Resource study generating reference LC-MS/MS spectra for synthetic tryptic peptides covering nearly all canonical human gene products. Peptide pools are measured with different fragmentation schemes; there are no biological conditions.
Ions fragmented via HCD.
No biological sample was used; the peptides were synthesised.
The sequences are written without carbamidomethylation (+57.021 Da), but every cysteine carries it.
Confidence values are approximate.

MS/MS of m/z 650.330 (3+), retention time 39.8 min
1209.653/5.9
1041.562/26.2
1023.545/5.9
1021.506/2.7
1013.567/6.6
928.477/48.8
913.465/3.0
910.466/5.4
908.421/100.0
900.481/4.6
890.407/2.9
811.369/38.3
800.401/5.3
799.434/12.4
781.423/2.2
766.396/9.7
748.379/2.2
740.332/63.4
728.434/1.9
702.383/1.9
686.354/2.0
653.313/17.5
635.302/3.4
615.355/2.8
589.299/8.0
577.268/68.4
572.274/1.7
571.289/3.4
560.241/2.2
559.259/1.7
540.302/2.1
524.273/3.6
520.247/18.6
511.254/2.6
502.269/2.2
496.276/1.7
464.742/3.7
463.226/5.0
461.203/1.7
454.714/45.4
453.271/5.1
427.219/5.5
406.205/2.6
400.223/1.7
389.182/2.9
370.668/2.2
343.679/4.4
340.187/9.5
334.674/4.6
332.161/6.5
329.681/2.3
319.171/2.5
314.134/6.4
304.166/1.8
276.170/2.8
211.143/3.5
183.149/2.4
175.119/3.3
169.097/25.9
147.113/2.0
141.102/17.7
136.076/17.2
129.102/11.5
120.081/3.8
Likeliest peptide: KFPESPLEIPAYGGGSGSR
Match confidence: 99%
Also possible: none found
Elemental formula: C87H133N23O28
Cleavages seen: 15 of 18
Order not fixed by the main ion series: K1-F2, P3-E4, G17-S18
Peak identities:
175.119 y1
319.171 y3
406.205 y4
463.226 y5
520.247 y6
577.268 y7
740.332 y8
370.668 y8++
811.369 y9
908.421 y10
454.714 y10++
1021.506 y11
511.254 y11++
276.170 b2
502.269 b4
589.299 b5
686.354 b6
343.679 b6++
799.434 b7
400.223 b7++
928.477 b8
464.742 b8++
1041.562 b9
1209.653 b11
389.182 y4-NH3
559.259 y7-H2O
560.241 y7-NH3
890.407 y10-H2O
571.289 b5-H2O
572.274 b5-NH3
334.674 b6-H2O++
781.423 b7-H2O
910.466 b8-H2O
1023.545 b9-H2O
900.481 a8
1013.567 a9
141.102 int(PA-CO)
169.097 int(PA)
183.149 int(PL-CO)
211.143 int(PL)
314.134 int(PES)
332.161 int(PAY)
340.187 int(PLE)
427.219 int(ESPL)
453.271 int(PLEI)
461.203 int(FPES)
524.273 int(PESPL)
653.313 int(PESPLE)
120.081 imm(F)
136.076 imm(Y)